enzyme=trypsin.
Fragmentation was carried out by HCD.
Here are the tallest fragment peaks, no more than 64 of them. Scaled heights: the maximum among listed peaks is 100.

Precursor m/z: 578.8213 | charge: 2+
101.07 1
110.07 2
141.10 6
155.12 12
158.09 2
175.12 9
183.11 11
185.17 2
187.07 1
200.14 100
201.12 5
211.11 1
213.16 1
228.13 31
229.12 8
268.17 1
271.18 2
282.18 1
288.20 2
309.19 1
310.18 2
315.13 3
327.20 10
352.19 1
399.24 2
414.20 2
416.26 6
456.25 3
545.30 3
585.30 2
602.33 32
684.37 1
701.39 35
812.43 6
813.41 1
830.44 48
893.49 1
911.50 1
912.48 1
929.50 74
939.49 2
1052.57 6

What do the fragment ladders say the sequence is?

The precursor ion (m/z 578.8213, charge 2+) has a neutral mass of 1155.628 Da.

y ions: C-terminus first, starting mass water plus a proton (19.018):
y1 175.12: +156.10 = R
y2 288.20: +113.08 = L/I
y3 416.26: +128.06 = Q
y4 545.30: +129.04 = E
y5 602.33: +57.03 = G
y6 701.39: +99.06 = V
y7 830.44: +129.05 = E
y8 929.50: +99.06 = V
What is left from the last y ion to MH+: 227.14 = a gap consistent with A + R, or L/I + N, or Q + V

The b ions, taken from the N-terminus, build up from a proton (1.007):
b2 228.13: +227.12 = a gap consistent with A + R, or L/I + N, or Q + V
b3 327.20: +99.07 = V
b4 456.25: +129.05 = E

Reading, N- to C-terminus: [227.12]VEVGEQLR (unresolved stretches are given as masses). Each L may be isoleucine.

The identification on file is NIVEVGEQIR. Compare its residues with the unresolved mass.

227.12 Da is NI, whose residues add up to 227.127.
Total: 1155.625 Da calculated, 1155.628 Da from the precursor.

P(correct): 0.99
Annotation:
- 101.07: imm Q
- 158.09: y1-NH3
- 175.12: y1
- 185.17: int(IV-CO)
- 187.07: int(GE)
- 200.14: a2
- 201.12: int(VE-CO)
- 211.11: b2-NH3
- 213.16: int(IV)
- 228.13: b2
- 229.12: int(VE)
- 271.18: y2-NH3
- 288.20: y2
- 309.19: b3-H2O
- 310.18: b3-NH3
- 315.13: int(GEQ)
- 327.20: b3
- 399.24: y3-NH3
- 414.20: int(VGEQ)
- 416.26: y3
- 456.25: b4
- 545.30: y4
- 585.30: y5-NH3
- 602.33: y5
- 684.37: y6-NH3
- 701.39: y6
- 812.43: y7-H2O
- 813.41: y7-NH3
- 830.44: y7
- 911.50: y8-H2O
- 912.48: y8-NH3
- 929.50: y8